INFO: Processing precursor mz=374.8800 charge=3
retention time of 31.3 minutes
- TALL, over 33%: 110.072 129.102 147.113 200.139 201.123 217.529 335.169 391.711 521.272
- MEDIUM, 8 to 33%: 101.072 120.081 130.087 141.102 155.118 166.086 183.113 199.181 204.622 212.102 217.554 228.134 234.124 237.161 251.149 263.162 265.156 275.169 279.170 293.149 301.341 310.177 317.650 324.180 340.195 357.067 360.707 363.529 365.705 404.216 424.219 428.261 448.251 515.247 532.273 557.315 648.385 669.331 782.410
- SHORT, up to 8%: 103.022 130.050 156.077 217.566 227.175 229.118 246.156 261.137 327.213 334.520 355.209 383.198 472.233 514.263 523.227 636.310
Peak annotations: 147.113 [y1], 275.169 [y3], 404.216 [y4], 532.273 [y5], 669.331 [y6], 335.169 [y6++], 782.410 [y7], 391.711 [y7++], 448.251 [y8++], 228.134 [b2], 129.102 [y1-H2O], 130.087 [y1-NH3], 201.123 [y2-NH3], 514.263 [y5-H2O], 515.247 [y5-NH3], 383.198 [y7-NH3++], 200.139 [a2], 199.181 [int(LL-CO)], 227.175 [int(LL)], 251.149 [int(LH)], 101.072 [Q immonium], 110.072 [H immonium]
Potential peptides: {"NLLLHQEGAK": 0.99}
Modified residues: none | Formula: C49H83N15O15 | Monoisotopic mass: 1121.6193 Da | Mass error: -1.0 ppm | Matched intensity: 53% | Cleavages seen: 7 of 9 | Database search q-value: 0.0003 | Neutral mass: 1121.618 Da | Termini: one end was not made by the enzyme

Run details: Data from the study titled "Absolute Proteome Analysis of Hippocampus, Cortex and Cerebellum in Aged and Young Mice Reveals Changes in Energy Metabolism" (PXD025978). Species: Mus musculus. Proteins were proteolysed with trypsin. Fragmentation: HCD; instrument: Q Exactive HF.